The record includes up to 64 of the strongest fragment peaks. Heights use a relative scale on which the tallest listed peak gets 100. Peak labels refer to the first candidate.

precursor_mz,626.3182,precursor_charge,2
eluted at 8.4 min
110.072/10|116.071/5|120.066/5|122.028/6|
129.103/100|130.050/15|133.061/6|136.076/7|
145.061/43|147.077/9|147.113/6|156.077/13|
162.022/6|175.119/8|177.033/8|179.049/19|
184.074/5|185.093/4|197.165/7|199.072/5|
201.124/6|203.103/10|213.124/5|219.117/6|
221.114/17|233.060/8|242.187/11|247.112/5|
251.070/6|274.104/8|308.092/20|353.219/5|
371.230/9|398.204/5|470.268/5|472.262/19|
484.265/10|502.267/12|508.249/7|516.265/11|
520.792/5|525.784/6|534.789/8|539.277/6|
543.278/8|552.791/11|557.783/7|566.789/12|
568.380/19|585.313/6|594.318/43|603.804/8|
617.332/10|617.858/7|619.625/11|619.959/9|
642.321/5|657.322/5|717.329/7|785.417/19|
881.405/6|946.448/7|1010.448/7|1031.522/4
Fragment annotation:
- y1 +T, 120.066
- y2 +T, 221.114
- y8, 881.405
- y9 +E, 1010.448
- b2 +KL, 242.187
- b3 +E, 371.230
- b5 +GD, 543.278
- b6 +N, 657.322
- b7 +K, 785.417
- b9 +M(+15.99)V, 1031.522
- b9(2+), 516.265
- b10(2+) +T, 566.789
- y2-18, 203.103
- y9-64, 946.448
- b3-18, 353.219
- b10-18(2+), 557.783
- parent-64(2+), 594.318
Sequences that fit:
* KLEGDNKM(+15.99)VTT (prob. 99%)
Formula: C51H90N14O20S; Precursor neutral mass: 1250.622 Da

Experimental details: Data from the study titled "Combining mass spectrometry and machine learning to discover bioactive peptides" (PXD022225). The material is from Mus musculus. Peptidome map of seven metabolically active mouse tissues (liver, muscle, ileum, brain, pancreas, epididymal and subcutaneous fat) from four diabetes-research mouse groups: leptin receptor-deficient db/db versus db/+ on C57BL/KS, and C57BL/6J on low-fat versus high-fat diet, with 12 animals per group. The data were used to train a machine learning model that ranks candidate bioactive peptides, some of which were then tested for function. Conditions of this sample: material: liver; strain: C57BL/KS; genotype: Lepr db/+; health: lean control; time: age 15 weeks. Proteolytic digestion was not part of the sample preparation. The data were collected using HCD fragmentation.